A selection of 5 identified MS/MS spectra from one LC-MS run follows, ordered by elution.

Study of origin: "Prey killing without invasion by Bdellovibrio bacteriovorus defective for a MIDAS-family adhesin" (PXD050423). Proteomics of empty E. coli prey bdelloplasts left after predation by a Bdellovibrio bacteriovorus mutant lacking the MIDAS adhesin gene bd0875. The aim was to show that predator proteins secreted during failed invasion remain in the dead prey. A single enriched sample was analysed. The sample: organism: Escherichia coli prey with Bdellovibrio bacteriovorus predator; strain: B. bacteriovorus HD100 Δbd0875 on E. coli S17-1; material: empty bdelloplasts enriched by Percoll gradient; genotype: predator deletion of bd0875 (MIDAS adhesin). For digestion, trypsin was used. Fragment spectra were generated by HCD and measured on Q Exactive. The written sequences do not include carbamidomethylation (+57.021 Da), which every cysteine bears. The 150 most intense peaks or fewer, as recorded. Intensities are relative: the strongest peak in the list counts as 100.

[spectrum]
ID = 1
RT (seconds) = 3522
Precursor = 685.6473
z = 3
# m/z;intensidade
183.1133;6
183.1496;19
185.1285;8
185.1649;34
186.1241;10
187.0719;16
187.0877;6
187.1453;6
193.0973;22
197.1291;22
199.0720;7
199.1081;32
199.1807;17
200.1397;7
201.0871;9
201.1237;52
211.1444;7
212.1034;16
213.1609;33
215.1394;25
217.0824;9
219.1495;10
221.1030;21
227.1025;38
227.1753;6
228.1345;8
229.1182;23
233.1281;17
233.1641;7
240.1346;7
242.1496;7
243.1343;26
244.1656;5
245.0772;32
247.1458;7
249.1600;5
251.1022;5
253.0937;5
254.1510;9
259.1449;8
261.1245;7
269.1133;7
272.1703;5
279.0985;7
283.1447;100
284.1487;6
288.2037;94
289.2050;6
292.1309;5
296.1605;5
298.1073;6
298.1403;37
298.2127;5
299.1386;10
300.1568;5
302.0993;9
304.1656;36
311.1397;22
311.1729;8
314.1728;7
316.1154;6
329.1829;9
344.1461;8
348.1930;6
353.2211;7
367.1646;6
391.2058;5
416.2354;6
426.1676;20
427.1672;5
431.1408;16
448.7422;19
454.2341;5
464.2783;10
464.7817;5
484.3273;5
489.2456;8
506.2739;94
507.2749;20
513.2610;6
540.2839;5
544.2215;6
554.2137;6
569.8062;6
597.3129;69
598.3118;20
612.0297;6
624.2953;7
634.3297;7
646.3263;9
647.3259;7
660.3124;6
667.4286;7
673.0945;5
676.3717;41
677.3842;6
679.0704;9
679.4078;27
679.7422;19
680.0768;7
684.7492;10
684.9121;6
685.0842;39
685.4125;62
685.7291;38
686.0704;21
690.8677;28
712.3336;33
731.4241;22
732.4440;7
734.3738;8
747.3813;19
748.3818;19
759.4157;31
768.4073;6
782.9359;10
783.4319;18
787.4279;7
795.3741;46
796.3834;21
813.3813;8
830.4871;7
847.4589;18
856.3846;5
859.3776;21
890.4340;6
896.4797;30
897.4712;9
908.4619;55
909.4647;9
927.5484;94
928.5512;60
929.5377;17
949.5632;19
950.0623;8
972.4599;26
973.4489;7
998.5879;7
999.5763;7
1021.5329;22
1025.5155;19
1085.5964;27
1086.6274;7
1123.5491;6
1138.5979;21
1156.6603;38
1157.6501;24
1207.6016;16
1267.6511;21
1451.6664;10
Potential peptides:
1) FYDIDEGEILM(+15.99)DGHDLR picked at isotope +1 [highly likely, 90%]
Theoretical neutral mass: 2052.9099 Da | Explained intensity: 21% | Bond coverage: 7 of 16 | Measured neutral mass: 2053.920 Da (M+1 peak)
Ions assigned:
y2: 288.20
y5: 597.31
y6: 712.33
y7: 859.38
y8: 972.46
b2: 311.14
b3: 426.17
y7-64: 795.37
y8-64: 908.46
a2: 283.14
a2 isotope: 284.15
y2 isotope: 289.21
b3 isotope: 427.17
y5 isotope: 598.31
y7-64 isotope: 796.38
y8-64 isotope: 909.46

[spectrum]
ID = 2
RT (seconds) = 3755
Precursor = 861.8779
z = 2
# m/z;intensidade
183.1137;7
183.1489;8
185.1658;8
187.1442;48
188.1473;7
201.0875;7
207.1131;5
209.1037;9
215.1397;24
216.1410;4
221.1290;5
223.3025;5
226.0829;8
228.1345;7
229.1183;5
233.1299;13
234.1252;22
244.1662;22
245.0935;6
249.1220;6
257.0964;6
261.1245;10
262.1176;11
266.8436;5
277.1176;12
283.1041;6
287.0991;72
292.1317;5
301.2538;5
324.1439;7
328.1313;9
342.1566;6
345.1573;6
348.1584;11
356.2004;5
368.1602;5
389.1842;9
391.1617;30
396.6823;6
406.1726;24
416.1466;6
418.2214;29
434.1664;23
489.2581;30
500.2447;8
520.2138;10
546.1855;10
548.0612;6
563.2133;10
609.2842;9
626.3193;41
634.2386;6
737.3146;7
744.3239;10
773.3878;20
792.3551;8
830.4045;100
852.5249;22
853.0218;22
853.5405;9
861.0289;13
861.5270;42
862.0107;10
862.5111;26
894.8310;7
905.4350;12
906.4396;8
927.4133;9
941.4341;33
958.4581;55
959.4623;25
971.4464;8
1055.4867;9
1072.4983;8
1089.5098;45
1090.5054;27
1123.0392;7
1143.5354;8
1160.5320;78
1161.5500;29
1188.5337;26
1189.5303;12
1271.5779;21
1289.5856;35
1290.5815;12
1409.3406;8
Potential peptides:
1) (+43.01)-ENFEAMQGFHAGWR [highly likely, 90%]
Theoretical neutral mass: 1721.7369 Da | Error: +2.5 ppm | Explained intensity: 58% | Bond coverage: 10 of 13 | Measured neutral mass: 1721.741 Da
Ions assigned:
y3: 418.22
y4: 489.26
y5: 626.32
y6: 773.39
y7: 830.40
y8: 958.46
y9: 1089.51
y10: 1160.53
y11: 1289.59
b2: 287.10
b3: 434.17
b4: 563.21
b5: 634.24
y5-17: 609.28
y8-17: 941.43
y9-17: 1072.50
y10-17: 1143.54
y11-18: 1271.58
b4-17: 546.19
a3: 406.17
internal EA: 201.09
internal HA: 209.10
internal NF-28: 234.13
internal FE-28: 249.12
internal NF: 262.12
internal FE: 277.12
internal GFH: 342.16
internal FEA: 348.16
internal NFE: 391.16
y8 isotope: 959.46
y9 isotope: 1090.51
y11 isotope: 1290.58

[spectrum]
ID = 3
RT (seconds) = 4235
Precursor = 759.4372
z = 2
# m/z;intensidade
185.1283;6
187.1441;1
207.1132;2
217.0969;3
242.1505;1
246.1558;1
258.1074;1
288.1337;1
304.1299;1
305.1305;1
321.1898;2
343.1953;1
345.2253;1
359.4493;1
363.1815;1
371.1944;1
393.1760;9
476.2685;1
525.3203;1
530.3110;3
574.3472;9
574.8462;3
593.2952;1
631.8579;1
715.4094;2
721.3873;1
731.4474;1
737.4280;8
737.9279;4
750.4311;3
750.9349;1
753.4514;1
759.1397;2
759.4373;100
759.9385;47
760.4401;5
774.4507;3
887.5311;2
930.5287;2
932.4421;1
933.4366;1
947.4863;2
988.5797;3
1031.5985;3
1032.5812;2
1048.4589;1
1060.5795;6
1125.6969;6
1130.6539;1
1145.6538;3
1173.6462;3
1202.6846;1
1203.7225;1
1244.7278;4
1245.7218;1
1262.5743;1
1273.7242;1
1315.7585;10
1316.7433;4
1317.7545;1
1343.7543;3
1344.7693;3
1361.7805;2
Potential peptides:
1) LAADVTGVPTLLVAR and a sodium ion in place of a proton (+21.982 Da), position not fixed by the fragments [highly likely, 90%]
Measured neutral mass: 1516.860 Da
Ions assigned:
y2: 246.16
y3: 345.23
y11: 1125.70
y12^2: 631.86
b2: 185.13
b4: 393.18
b6: 593.30
b10: 947.49
b11: 1060.58
b12: 1173.65
b14: 1343.75
a12: 1145.65
a14: 1315.76
prec-18^2: 750.43
prec^2: 759.44
prec-18^2 isotope: 750.93
prec^2 isotope: 759.94
prec^2 2nd isotope: 760.44
b14 isotope: 1344.77

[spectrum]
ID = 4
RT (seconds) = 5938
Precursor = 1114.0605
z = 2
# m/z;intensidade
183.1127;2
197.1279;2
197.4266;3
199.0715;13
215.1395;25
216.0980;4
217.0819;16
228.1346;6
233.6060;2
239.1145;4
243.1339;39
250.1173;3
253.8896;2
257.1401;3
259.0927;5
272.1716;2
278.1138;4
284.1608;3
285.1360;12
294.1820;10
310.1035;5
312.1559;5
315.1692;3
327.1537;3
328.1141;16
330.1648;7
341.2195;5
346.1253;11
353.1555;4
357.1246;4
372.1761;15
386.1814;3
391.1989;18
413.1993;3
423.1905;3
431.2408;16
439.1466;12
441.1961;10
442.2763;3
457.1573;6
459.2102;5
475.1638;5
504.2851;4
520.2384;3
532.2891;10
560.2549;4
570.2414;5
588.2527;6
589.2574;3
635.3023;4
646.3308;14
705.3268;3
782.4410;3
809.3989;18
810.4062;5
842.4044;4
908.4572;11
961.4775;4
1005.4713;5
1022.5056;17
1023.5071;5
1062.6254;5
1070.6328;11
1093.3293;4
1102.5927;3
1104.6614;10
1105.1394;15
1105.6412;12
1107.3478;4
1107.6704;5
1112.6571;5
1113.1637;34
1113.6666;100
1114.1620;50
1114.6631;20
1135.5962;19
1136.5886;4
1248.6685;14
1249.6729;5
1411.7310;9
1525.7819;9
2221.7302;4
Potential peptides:
1) IEESEINYLLNVYNTHFK picked at isotope +1 [almost certain, 99%]
Theoretical neutral mass: 2225.1004 Da | Explained intensity: 54% | Bond coverage: 15 of 17 | Measured neutral mass: 2226.106 Da (M+1 peak)
Ions assigned:
y2: 294.18
y3: 431.24
y4: 532.29
y5: 646.33
y6: 809.40
y7: 908.46
y8: 1022.51
y9: 1135.60
y10: 1248.67
y11: 1411.73
y12: 1525.78
b2: 243.13
b3: 372.18
b4: 459.21
b5: 588.25
y8-17: 1005.47
b4-18: 441.20
b5-18: 570.24
a2: 215.14
a5: 560.25
internal ES-18: 199.07
internal NT: 216.10
internal ES: 217.08
internal IN: 228.13
internal TH: 239.11
internal NY-28: 250.12
internal HF-28: 257.14
internal EE: 259.09
internal NY: 278.11
internal HF: 285.14
internal SEI-18: 312.16
internal EES-18: 328.11
internal SEI: 330.16
internal LLN: 341.22
internal EES: 346.13
internal NTH: 353.16
internal THF: 386.18
internal INY: 391.20
internal INYL: 504.29
internal EINY: 520.24
b5 isotope: 589.26
y6 isotope: 810.41
y8 isotope: 1023.51
y10 isotope: 1249.67

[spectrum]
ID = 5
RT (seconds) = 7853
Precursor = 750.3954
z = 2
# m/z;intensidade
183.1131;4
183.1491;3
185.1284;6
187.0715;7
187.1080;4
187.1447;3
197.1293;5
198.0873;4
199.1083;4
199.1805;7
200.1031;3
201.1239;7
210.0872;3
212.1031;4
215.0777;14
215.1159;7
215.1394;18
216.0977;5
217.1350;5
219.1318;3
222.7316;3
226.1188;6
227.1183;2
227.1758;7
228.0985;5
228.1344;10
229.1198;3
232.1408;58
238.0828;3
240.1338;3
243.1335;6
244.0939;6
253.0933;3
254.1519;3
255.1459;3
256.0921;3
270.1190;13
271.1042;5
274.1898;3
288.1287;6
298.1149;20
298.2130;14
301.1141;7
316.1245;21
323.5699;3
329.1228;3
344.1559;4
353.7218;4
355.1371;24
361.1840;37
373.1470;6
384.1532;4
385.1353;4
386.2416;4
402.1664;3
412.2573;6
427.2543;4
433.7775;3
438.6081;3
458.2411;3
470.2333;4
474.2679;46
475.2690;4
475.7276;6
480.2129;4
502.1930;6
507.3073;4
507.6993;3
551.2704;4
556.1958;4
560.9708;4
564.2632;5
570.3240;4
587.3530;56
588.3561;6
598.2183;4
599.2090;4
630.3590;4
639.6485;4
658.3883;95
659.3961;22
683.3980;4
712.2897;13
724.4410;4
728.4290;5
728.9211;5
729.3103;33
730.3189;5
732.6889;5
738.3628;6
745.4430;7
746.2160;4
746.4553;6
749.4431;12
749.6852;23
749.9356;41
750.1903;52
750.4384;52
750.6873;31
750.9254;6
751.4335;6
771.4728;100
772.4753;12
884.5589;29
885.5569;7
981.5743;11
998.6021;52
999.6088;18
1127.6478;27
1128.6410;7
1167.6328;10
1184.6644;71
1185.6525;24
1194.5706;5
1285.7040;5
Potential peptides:
1) (+43.01)-GNTGENLLALLEGR [highly likely, 85%]
Theoretical neutral mass: 1498.7740 Da | Error: +1.5 ppm | Explained intensity: 66% | Bond coverage: 11 of 13 | Measured neutral mass: 1498.776 Da
Ions assigned:
y2: 232.14
y3: 361.18
y4: 474.27
y5: 587.35
y6: 658.39
y7: 771.47
y7^2: 386.24
y8: 884.56
y9: 998.60
y10: 1127.65
y11: 1184.66
y12: 1285.70
b2: 215.08
b3: 316.12
b4: 373.15
b5: 502.19
b7: 729.31
y2-17: 215.12
y3-17: 344.16
y5-17: 570.32
y8-18^2: 433.78
y9-17: 981.57
y11-17: 1167.63
b3-18: 298.11
b4-18: 355.14
b6-18: 598.22
b6-17: 599.21
b7-17: 712.29
a3: 288.13
internal LA: 185.13
internal GE: 187.07
internal NT-18: 198.09
internal LL-28: 199.18
internal LE-28: 215.14
internal NT: 216.10
internal LL: 227.18
internal NL: 228.13
internal LE: 243.13
internal EN: 244.09
internal LLA: 298.21
internal GEN: 301.11
internal NLLA: 412.26
internal ALLE: 427.25
y4 isotope: 475.27
y5 isotope: 588.36
y6 isotope: 659.40
b7 isotope: 730.32
y7 isotope: 772.48
y8 isotope: 885.56
y9 isotope: 999.61